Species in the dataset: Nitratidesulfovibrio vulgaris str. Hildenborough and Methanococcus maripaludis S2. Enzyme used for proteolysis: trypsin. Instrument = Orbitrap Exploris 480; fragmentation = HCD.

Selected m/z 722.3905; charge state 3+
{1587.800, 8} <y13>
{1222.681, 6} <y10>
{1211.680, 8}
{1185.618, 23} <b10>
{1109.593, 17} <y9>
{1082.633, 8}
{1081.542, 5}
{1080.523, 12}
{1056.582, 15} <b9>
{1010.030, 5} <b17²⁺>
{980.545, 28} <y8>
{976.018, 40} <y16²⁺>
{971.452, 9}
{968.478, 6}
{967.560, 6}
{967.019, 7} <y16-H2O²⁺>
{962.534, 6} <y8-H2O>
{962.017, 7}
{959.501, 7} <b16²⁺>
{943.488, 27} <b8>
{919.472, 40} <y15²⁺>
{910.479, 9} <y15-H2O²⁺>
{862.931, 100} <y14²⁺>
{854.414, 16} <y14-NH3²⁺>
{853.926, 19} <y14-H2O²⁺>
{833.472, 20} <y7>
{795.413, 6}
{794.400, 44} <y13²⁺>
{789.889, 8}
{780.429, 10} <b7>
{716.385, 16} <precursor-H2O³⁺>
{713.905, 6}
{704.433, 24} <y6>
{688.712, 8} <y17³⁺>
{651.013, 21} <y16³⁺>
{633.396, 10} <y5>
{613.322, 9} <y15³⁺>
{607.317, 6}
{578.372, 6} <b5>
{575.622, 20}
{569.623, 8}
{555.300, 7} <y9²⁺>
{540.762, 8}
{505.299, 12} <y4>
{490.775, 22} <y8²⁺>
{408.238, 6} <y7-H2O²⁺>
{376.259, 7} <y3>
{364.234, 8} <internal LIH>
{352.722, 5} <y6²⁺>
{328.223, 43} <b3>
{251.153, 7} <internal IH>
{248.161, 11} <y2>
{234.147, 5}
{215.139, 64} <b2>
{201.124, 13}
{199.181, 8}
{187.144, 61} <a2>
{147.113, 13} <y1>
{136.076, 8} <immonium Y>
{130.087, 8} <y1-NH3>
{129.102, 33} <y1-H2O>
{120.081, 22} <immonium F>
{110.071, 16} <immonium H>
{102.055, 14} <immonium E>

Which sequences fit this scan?
TLLIHSDYLEFEAKEKTK - firm